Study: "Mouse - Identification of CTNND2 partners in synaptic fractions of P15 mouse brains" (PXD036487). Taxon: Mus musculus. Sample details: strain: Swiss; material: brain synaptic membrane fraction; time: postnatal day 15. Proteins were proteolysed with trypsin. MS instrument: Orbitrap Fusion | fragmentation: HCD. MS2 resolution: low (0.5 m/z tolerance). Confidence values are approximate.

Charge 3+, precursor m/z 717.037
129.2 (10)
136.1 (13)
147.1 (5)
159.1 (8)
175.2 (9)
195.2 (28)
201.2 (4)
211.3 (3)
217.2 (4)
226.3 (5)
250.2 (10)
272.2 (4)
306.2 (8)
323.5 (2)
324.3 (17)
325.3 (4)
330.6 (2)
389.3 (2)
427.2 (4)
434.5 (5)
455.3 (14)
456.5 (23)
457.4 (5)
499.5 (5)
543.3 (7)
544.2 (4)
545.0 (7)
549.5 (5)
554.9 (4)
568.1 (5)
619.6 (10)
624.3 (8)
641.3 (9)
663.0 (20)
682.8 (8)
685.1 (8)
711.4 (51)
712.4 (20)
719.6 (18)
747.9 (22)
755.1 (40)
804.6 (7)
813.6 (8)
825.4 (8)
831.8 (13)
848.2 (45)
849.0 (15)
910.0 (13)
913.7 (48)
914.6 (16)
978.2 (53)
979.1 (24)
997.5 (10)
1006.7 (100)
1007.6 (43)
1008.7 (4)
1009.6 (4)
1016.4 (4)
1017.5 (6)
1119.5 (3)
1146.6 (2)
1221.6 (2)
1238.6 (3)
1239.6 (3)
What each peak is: y1 +R 175.2, y5 543.3, y5^2 272.2, y8^2 +RLV 456.5, y11^2 +PND 619.6, y12^2 +S 663.0, y13^2 +I 719.6, y14^2 +A 755.1, y15^2 +W 848.2, y16^2 +M 913.7, y17^2 +E 978.2, y18^2 +G 1006.7, b2 +HG 195.2, b3 +E 324.3, b4 +M 455.3, b5 +W 641.3, b7 +AI 825.4, b9 +SP 1009.6, b11 +ND 1238.6, b3-H2O 306.2, b11-NH3 1221.6, a4 427.2, prec-H2O^3 711.4, imm W 159.1, b11 13C 1239.6
Peptide call: HGEMWAISPNDRLVPAVTR [0.99]
PTMs: none
Molecular formula: C94H149N29O27S
Calculated mass: 2148.0898 Da
Explained intensity: 61%
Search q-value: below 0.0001
Organism: Mus musculus
Order not shown by the fragments: N10-D11, R12-V14, P15-T18